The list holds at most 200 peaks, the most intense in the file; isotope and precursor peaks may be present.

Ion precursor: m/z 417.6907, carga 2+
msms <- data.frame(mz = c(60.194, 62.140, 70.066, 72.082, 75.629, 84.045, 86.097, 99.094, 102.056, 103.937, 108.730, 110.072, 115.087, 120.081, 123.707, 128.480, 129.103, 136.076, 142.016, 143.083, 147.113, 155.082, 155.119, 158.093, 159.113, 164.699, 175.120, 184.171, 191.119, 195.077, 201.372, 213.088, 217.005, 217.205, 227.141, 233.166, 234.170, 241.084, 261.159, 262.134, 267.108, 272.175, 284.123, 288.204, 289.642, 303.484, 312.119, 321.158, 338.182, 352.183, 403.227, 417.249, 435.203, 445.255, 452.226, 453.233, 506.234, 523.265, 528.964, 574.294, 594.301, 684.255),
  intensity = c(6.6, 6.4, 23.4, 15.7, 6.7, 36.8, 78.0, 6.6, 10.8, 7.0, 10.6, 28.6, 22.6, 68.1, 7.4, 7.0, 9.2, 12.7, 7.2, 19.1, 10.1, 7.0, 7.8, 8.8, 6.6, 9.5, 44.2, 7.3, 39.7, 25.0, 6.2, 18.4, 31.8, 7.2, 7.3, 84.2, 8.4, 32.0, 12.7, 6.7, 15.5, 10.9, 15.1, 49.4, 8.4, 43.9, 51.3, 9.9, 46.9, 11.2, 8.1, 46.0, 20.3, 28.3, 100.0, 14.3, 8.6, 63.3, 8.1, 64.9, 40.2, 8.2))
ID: [Gln->pyro-Glu]-QEAANYR
How sure: 99%
PTMs: cyclisation to pyroglutamate on the N-terminus
Molecular formula: C35H51N11O13
Explained intensity: 37%
Backbone bonds with an ion: 5 of 6
Protein match: Proteasome subunit alpha type-3 (Prosalpha7, Q9V5C6)
Measured neutral mass: 833.367 Da
Assignments:
84.045: a1
102.056: immonium E
136.076: immonium Y
158.093: y1-NH3
175.120: y1
213.088: a2
241.084: b2
262.134: y4++
284.123: a3
312.119: b3
321.158: y2-NH3
338.182: y2
435.203: y3-NH3
452.226: y3
453.233: y3 iso1
506.234: y4-NH3
523.265: y4
594.301: y5

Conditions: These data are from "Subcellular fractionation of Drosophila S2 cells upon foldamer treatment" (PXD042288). The biological material was derived from Drosophila melanogaster. Sample conditions: material: cultured cells; medium: Schneider's Drosophila medium; time: 48 h. Protease for the digest: trypsin. Mass spectrometer: Q Exactive HF. Fragmentation method: HCD.